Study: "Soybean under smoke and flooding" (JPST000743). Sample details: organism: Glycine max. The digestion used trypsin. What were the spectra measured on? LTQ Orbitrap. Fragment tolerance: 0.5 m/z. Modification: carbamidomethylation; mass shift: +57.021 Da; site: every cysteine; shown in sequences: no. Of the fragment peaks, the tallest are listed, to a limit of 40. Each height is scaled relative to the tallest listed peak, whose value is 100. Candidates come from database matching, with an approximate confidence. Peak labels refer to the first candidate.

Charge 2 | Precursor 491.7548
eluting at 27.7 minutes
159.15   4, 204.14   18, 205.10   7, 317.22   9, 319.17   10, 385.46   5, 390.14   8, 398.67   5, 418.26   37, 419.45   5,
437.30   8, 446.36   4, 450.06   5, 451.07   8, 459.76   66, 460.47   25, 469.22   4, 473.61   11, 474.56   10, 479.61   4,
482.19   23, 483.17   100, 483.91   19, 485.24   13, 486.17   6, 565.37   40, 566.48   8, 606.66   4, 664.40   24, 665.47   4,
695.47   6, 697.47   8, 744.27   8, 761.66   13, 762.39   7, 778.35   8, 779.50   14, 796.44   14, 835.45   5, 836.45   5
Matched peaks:
  204.14 y2
  205.10 b2
  317.22 y3
  319.17 b3
  418.26 y4
  419.45 y4 M+1
  483.17 precursor-H2O++
  565.37 y5
  566.48 y5 M+1
  664.40 y6
  665.47 y6 M+1
  762.39 b7-NH3
  778.35 y7
  779.50 b7
  835.45 y8
  836.45 b8
ID: M(ox)GNVFTIGK
Est. probability: 0.99
Mods: oxidation on M1 | Formula: C43H71N11O13S | Calculated mass: 981.4954 Da | Explained intensity: 52% | Cleavages seen: 8 of 8 | Order taken from the database: none